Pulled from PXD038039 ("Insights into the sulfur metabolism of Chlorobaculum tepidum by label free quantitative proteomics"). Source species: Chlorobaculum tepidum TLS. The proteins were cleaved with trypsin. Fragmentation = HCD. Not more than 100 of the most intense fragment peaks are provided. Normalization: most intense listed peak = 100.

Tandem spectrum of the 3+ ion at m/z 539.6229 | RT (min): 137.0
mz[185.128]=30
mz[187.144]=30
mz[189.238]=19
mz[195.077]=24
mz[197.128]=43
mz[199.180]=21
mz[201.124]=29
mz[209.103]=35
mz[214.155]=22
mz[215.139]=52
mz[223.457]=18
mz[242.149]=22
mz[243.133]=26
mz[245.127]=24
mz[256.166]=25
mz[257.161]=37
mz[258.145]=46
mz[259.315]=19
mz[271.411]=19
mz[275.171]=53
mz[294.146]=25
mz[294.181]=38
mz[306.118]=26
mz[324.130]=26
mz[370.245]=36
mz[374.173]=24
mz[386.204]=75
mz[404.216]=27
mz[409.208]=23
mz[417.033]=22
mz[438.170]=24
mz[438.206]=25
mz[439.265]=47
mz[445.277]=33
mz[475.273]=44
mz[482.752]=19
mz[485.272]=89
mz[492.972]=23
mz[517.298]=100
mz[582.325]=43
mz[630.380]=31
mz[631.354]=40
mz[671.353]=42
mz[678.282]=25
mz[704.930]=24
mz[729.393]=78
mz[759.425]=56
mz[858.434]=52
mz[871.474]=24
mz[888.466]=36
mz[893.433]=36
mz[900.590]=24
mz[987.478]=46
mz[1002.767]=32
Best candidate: KQIDPFEEILEQK, firm, 99%
PTMs: none
Elemental formula: C73H117N17O24
Calculated monoisotopic mass: 1615.8457 Da
Cleavages seen: 10 of 12
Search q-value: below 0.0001
Precursor neutral mass: 1615.847 Da
Stretches of unproven order: K1-Q2, Q12-K13
Assigned peaks: {"QI-CO internal": 214.155, "EI-CO internal": 215.139, "QI internal": 242.149, "EI internal": 243.133, "PF internal": 245.127, "b2": 257.161, "y2-NH3": 258.145, "y2": 275.171, "b3": 370.245, "PFE internal": 374.173, "y3-H2O": 386.204, "y3": 404.216, "b4": 485.272, "y4": 517.298, "b5": 582.325, "y5": 630.380, "b6": 729.393, "y6": 759.425, "b7": 858.434, "y7": 888.466, "b8": 987.478}